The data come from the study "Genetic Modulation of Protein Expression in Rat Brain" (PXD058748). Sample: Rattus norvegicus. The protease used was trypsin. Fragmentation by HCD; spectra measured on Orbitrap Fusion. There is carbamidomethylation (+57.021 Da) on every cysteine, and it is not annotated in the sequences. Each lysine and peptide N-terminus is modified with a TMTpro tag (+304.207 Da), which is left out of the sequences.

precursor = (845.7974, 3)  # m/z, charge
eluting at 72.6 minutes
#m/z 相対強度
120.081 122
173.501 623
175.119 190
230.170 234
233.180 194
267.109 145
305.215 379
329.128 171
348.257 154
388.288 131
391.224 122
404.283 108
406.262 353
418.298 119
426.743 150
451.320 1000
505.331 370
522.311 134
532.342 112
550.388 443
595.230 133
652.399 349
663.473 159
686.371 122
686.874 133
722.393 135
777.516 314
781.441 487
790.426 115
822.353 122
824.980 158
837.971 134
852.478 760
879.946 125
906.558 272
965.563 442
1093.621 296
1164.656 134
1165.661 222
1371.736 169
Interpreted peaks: 451.320 = y1 | 550.388 = y2 | 663.473 = y3 | 777.516 = y4 | 906.558 = y5 | 522.311 = y6++ | 1371.736 = y9 | 686.371 = y9++ | 406.262 = b1 | 505.331 = b2 | 652.399 = b3 | 781.441 = b4 | 852.478 = b5 | 965.563 = b6 | 1093.621 = b7 | 1164.656 = b8 | 879.946 = b13++ | 267.109 = internal HE | 329.128 = internal PAC | 595.230 = internal PACHE | 120.081 = immonium F | 305.215 = tag ion | 686.874 = y9++ 13C
Potential peptides:
1) TVFEALQAPACHENLVK, secure, 99%
Modified residues: only the fixed ones
Molecular formula: C101[13C]14H185N25[15N]4O32S
Bonds covered: 14 of 16
Protein match: AP-2 complex subunit alpha-2 (Ap2a2, P18484)
Protein positions: 481-497
Species: Rattus norvegicus
Order not fixed by the main ion series: P9-C11